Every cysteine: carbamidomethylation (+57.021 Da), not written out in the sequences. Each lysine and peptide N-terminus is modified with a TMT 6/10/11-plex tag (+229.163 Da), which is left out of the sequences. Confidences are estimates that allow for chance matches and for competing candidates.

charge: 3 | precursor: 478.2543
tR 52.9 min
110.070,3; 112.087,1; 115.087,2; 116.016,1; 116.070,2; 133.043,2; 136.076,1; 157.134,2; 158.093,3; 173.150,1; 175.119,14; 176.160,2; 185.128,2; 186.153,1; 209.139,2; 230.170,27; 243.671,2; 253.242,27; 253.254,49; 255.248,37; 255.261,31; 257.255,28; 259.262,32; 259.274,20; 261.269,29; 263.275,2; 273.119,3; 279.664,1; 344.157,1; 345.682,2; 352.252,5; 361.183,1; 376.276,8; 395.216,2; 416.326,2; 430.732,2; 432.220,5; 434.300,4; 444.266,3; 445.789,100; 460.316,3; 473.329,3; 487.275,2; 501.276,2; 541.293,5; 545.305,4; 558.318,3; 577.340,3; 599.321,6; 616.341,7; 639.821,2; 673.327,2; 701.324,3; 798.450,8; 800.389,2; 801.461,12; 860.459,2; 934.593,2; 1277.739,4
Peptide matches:
- GRDCVAIAADR - 0.90
Molecular formula: C55[13C]4H102N19[15N]O19S | Precursor error: -3.1 ppm | Bonds covered: 6 of 10 | Source protein: Proteasome subunit beta (MGAL_10B071160, A0A8B6BEW3) | Protein's organism: Mytilus galloprovincialis | Measured neutral mass: 1431.741 Da
Peaks accounted for:
immonium R-NH3: 112.087
immonium C(cam): 133.043
y1-NH3: 158.093
y1: 175.119
cleaved tag: 230.170
y2-NH3: 273.119
b3 2+: 279.664
y3-NH3: 344.157
y3: 361.183
y4: 432.220
b7 2+: 501.276
b3-NH3: 541.293
y5: 545.305
b3: 558.318
y6-NH3: 599.321
y6: 616.341
b4-NH3: 701.324
b5-NH3: 800.389

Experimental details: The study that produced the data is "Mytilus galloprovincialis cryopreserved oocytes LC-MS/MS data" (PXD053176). Organism: Mytilus galloprovincialis. The peptides come from proteins digested with trypsin. Recorded on LTQ Orbitrap Elite.